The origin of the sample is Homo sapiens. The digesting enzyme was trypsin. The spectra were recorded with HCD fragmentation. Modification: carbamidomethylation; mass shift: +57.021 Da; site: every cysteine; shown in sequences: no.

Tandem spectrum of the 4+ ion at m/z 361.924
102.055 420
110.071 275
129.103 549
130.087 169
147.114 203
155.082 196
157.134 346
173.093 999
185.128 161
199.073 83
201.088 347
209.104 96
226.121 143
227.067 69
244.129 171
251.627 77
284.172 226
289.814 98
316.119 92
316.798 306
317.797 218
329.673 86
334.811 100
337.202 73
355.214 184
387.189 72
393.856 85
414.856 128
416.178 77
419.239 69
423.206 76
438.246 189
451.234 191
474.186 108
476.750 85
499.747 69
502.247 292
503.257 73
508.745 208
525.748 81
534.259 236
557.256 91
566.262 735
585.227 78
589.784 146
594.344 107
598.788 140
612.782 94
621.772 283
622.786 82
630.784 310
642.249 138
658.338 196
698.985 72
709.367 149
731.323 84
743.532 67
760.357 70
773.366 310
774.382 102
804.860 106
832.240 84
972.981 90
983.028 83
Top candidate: LAEDDKDGVM[+15.9949]AHK
Confidence in the match: 99%
Calculated mass: 1443.6664 Da; Explained intensity: 57%; Bonds covered: 10 of 12; Observed mass: 1443.667 Da; Residues whose order the peaks leave open: L1-A2, G8-V9
Ion assignments: 102.055 = imm. E, 110.071 = imm. H, 129.103 = y1-H2O+, 130.087 = y1-NH3+, 147.114 = y1+, 157.134 = a2+, 185.128 = b2+, 251.627 = y4++, 284.172 = y2+, 329.673 = y6++, 337.202 = y3-H2O+, 355.214 = y3+, 387.189 = y7++, 416.178 = internal DKDG, 438.246 = y4-CH4SO+, 451.234 = y8++, 474.186 = internal DDKD, 476.750 = y9-CH4SO++, 499.747 = y9-H2O++, 502.247 = y4+, 508.745 = y9++, 534.259 = y10-CH4SO++, 557.256 = y10-H2O++, 566.262 = y10++, 598.788 = y11-CH4SO++, 621.772 = y11-H2O++, 630.784 = y11++, 658.338 = y6+, 709.367 = y7-CH4SO+, 773.366 = y7+